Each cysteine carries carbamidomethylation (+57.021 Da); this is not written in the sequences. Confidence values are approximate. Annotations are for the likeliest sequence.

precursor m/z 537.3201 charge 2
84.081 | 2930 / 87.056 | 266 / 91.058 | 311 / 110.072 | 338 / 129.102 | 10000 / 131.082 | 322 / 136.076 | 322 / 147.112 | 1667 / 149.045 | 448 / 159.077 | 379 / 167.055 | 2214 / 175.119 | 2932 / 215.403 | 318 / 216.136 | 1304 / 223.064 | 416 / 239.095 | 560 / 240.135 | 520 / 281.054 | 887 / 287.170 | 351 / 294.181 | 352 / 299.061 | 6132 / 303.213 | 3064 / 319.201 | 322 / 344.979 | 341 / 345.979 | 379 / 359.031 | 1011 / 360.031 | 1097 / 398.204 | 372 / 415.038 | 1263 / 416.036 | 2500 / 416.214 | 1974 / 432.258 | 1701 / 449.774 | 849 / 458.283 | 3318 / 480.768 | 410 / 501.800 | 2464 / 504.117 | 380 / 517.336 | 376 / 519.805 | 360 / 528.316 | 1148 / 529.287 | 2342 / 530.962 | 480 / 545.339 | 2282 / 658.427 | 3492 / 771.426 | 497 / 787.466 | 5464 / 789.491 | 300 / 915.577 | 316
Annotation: y1 +R = 175.12 | y2 +K = 303.21 | y3 +E = 432.26 | y4 +I = 545.34 | y5 +L = 658.43 | y6 +E = 787.47 | y7(2+) +K = 458.28 | y8(2+) +S = 501.80 | b2 +AS = 159.08 | b3 +K = 287.17 | b4 +E = 416.21 | b7 +LIE = 771.43 | y7-NH3(2+) = 449.77 | b4-H2O = 398.20 | a2 = 131.08 | parent-H2O(2+) = 528.32 | internal SK = 216.14 | imm(K-NH3) = 84.08
Rank 1: ASKELIEKR - 0.99
Modified residues: none | Chemical formula: C46H84N14O15 | Cleavages seen: 8 of 8 | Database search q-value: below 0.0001 | Protein: Eukaryotic translation initiation factor 3 subunit B (A0A7M7GFP2) | Position in protein: 635-643 | Species: Nasonia vitripennis

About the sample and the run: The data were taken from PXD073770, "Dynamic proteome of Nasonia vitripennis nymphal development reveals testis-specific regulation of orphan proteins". Material from Nasonia vitripennis was analysed. The proteins were cleaved with trypsin. Which instrument? Q Exactive HF.